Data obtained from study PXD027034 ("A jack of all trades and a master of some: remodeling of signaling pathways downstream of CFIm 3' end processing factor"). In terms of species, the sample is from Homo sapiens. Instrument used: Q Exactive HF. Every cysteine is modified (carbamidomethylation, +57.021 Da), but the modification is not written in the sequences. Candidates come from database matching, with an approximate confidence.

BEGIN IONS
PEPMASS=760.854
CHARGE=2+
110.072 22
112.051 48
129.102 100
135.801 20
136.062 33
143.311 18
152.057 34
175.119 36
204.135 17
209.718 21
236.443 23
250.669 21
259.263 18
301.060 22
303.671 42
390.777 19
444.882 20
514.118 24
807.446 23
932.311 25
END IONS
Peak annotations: none made
Call: unidentified
Precursor neutral mass: 1519.693 Da